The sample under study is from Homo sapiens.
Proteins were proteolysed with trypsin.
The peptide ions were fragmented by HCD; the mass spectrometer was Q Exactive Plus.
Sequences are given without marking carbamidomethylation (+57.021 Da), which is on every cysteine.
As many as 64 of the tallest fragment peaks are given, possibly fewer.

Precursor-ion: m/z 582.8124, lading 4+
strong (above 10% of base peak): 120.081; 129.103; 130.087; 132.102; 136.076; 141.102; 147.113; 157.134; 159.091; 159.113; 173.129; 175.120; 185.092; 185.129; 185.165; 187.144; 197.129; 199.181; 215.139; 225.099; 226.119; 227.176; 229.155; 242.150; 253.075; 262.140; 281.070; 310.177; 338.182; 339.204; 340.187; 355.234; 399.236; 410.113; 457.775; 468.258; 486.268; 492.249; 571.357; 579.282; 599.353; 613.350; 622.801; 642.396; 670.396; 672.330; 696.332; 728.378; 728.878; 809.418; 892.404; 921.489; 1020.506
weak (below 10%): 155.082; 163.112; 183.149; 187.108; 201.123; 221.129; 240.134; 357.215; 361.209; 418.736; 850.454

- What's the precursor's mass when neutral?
  In daltons, 2327.220, from (m/z − 1.00728) × 4.

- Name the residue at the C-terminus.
  Lysine, i.e. K.

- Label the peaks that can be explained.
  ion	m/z
y1	147.113
y2	262.140
y3	361.209
y4	492.249
y8	892.404
y9	1020.506
y10++	579.282
y11++	622.801
y12++	672.330
y13++	728.878
b3	399.236
b4	486.268
b5	599.353
b6	670.396
y1-H2O	129.103
y1-NH3	130.087
b4-H2O	468.258
a5	571.357
a6	642.396

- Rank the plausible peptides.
  RLESIATTLVSHKADVDMVDK
Est. probability: 99%

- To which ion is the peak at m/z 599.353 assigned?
  What appears at m/z 599.353 is b5, namely the first 5 residues (RLESI), charge 1+.